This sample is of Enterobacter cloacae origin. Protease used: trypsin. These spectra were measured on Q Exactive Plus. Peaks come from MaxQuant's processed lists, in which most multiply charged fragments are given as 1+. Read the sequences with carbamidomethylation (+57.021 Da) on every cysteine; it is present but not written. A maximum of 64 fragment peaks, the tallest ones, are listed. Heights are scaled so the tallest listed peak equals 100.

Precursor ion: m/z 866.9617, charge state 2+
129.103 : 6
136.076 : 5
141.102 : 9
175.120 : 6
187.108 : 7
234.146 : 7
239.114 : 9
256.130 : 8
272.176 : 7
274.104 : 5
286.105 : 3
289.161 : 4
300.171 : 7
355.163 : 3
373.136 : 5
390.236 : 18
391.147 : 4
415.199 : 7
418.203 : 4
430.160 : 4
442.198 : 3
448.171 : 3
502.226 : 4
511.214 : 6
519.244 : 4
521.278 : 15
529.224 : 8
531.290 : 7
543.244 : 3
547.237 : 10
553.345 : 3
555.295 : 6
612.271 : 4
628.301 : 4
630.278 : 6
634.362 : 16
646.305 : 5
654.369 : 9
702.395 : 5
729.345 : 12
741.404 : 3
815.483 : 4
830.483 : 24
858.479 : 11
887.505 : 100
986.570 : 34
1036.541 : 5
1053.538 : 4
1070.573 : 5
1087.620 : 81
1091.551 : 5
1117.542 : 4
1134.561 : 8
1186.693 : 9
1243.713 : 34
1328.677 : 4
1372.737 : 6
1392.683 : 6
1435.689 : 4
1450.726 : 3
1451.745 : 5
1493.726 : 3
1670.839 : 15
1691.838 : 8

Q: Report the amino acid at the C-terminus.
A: Lysine, written K.

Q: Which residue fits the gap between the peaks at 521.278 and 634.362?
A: The two peaks differ by 113.084; this matches leucine or isoleucine (L/I), residue mass 113.084.

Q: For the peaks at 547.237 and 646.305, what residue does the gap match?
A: For a gap of 99.068, the match is valine (V), with residue mass 99.068.

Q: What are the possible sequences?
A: VSSSEGVTVGPVLMGVSK [near certain]

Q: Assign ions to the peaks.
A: y9 887.505; y11 1087.620; y13 1243.713; y10 986.570; y8 830.483; y4 390.236; y6 634.362; y5 521.278; b8-H2O 729.345; b6 547.237; y12 1186.693; b3-H2O 256.130; b6-H2O 529.224; y2 234.146; b2 187.108; y1-H2O 129.103; internal-SEG 274.104; b7 646.305; b7-H2O 628.301; internal-SSSE 391.147; a6 519.244

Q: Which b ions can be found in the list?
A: b2, b6 and b7.

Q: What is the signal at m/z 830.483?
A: m/z 830.483 = y8; the last 8 residues (PVLMGVSK), charge 1+.

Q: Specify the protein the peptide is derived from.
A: NADP-dependent malic enzyme (TUM16652_17440, A0ABD0BNR8), residues 712 to 729.

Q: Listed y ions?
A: y2, y4, y5, y6, y8, y9, y10, y11, y12 and y13.